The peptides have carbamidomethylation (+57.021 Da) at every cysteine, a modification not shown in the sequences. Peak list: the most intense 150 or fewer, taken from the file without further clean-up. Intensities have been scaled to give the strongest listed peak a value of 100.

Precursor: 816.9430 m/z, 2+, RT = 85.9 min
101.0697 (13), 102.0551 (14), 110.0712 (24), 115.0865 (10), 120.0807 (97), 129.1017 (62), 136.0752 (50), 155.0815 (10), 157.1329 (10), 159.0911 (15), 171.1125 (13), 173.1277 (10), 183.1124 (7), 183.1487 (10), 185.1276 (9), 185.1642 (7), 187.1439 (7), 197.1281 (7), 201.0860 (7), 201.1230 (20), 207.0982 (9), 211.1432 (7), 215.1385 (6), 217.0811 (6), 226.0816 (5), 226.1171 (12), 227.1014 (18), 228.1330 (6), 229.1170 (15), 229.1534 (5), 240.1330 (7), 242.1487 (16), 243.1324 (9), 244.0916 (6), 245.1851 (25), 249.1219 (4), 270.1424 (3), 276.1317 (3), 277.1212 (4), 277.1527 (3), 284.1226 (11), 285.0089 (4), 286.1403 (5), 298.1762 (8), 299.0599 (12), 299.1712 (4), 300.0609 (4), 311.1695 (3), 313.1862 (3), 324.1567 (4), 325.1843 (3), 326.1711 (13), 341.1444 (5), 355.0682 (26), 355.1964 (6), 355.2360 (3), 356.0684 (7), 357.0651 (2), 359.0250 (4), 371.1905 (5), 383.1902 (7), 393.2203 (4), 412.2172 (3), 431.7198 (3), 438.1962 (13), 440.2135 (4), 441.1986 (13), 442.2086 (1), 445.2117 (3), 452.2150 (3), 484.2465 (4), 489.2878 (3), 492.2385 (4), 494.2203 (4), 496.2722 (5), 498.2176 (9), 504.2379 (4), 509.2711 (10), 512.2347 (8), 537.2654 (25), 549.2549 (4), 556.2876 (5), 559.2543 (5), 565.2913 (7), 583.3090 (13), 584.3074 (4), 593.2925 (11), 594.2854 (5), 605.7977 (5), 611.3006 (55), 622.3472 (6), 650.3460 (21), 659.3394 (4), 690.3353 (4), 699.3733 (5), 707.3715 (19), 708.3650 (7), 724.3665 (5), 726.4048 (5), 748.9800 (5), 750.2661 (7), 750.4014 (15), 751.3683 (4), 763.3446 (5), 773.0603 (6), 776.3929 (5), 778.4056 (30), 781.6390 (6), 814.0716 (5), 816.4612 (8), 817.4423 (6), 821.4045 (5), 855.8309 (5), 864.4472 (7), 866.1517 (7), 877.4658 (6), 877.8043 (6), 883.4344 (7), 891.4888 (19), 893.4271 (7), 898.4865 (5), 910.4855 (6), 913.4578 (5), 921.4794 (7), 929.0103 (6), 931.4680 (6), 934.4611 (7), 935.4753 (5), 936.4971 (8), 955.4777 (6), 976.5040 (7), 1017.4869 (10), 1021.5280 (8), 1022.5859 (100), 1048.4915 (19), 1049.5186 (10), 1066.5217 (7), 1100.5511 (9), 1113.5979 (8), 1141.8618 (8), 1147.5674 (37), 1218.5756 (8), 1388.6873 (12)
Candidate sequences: {"DLGPEVPPENVLGALL": "confident, 99%"}
Mods: none
Monoisotopic mass: 1631.8770 Da
Precursor error: -3.4 ppm
Explained intensity: 33%
Cleavages seen: 10 of 15
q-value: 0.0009
Measured neutral mass: 1631.871 Da
Stretches of unproven order: D1-L2, P8-E9, L12-A14
Fragment matches: 1022.59 (y10), 611.30 (b6), 1147.57 (b11), 537.27 (internal PPENV), 245.19 (y2), 650.35 (internal PPENVL), 201.12 (a2), 1048.49 (b10), 242.15 (internal LGA), 229.12 (b2), 102.06 (imm E), 583.31 (a6), 326.17 (internal PEV), 438.20 (internal PPEN), 1388.69 (b14), 284.12 (internal GPE), 593.29 (b6-H2O), 512.23 (b5), 383.19 (b4), 934.46 (b9), 708.37 (b7), 355.20 (a4), 286.14 (b3), 341.14 (internal PEN), 690.34 (b7-H2O), 584.31 (a6 isotope), 324.16 (internal PPE), 440.21 (internal PENV), 494.22 (b5-H2O), 355.24 (y4-H2O)

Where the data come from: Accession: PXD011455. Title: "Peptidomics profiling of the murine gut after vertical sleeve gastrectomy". The sample comes from Mus musculus. The sample: extract: 80% acetonitrile supernatant, HLB solid phase extraction, reduced and alkylated peptides. Enzyme: none (no digestion step). The instrument in this experiment was Q Exactive.